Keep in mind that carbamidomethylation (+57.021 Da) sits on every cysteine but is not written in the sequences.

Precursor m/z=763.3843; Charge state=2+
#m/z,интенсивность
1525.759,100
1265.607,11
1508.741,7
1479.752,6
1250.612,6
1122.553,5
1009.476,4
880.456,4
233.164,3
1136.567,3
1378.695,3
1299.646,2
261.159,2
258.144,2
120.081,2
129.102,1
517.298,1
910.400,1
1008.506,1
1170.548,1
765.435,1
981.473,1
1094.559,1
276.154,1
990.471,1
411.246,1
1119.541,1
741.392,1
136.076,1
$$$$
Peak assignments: y2 at 276.15; y4 at 517.30; b8 at 1009.48; b9 at 1122.55; b10 at 1250.61; y1-H2O at 129.10; y2-H2O at 258.14; a8 at 981.47; a9 at 1094.56; prec at 1525.76; imm(F) at 120.08
Top candidate: KFKEMEDTIQEK, probability 0.90
Modifications: none; Calculated mass: 1524.7494 Da; Error: +3.0 ppm; Intensity explained: 70%; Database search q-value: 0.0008; Protein: Dystonin (Dst, Q91ZU6); Residues: 4283-4294; Organism: Mus musculus; Stretches of unproven order: K1-T8, E11-K12

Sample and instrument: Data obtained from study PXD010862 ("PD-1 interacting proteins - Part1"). Sampled organism(s): Mus musculus. Experimental condition: material: CD4+ effector T cells; extract: Strep-Tactin affinity purification of PD-1 complexes. Digestion of the proteins employed trypsin. Acquired on Orbitrap Fusion Lumos. Processing: isotope clusters collapsed and converted to charge 1; other peaks left as measured.